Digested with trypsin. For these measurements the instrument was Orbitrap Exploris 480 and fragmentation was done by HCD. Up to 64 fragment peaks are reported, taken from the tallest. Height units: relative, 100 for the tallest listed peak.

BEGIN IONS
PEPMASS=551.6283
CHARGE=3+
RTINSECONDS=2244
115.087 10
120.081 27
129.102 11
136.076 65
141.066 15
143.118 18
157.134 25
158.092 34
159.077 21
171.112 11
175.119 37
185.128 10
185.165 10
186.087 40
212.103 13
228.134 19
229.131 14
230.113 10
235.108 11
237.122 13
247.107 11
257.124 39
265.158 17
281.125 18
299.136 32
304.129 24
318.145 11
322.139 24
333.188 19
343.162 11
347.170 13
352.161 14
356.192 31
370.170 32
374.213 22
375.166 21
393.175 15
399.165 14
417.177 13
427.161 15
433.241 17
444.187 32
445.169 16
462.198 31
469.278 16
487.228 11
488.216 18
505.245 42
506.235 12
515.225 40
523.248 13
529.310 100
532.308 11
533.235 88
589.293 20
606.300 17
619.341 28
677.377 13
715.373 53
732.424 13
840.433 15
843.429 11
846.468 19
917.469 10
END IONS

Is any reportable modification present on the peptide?
No, none.

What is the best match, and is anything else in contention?
NAAVILNNQGEPVGTR
ID confidence: high, 99%

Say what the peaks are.
158.092 -> a2, 175.119 -> y1, 186.087 -> b2, 229.131 -> a3, 257.124 -> b3, 265.158 -> y5^2, 333.188 -> y3, 356.192 -> b4, 469.278 -> b5, 529.310 -> y5, 715.373 -> y7, 843.429 -> y8
Likely interfering peptide: AALNLSVAGASK/2 at m/z 551.32, with 433.241 -> y5, 532.308 -> y6, 619.341 -> y7, 732.424 -> y8, 846.468 -> y9